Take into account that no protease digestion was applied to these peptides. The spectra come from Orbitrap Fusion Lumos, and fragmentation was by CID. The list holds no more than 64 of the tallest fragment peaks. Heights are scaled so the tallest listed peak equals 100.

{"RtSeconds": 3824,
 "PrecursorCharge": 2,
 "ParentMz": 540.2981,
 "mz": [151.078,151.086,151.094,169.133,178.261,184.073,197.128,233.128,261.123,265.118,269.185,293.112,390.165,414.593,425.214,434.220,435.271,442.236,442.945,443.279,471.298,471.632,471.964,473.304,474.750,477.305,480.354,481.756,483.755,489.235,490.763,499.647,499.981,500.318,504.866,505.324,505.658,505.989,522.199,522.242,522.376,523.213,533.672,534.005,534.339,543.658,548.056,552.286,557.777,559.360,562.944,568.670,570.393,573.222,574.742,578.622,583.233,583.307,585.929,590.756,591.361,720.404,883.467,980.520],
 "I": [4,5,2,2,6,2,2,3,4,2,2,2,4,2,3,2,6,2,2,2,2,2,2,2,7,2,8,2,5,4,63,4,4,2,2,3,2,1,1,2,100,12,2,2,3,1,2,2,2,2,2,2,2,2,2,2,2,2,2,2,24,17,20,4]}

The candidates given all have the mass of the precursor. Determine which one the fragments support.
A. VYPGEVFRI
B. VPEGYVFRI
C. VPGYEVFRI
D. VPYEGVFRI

The answer is D. Looking at matched b and y ions, we get 6 for A, 8 for B, 8 for C and 11 for D.

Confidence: firm, 99%
Annotation:
mz,ion
490.763,y8++
591.361,y5
883.467,y7
720.404,y6
474.750,b8++
435.271,y3
390.165,internal PYE
489.235,b4
980.520,y8
534.339,y4
442.236,y7++
197.128,b2
481.756,y8-H2O++
169.133,a2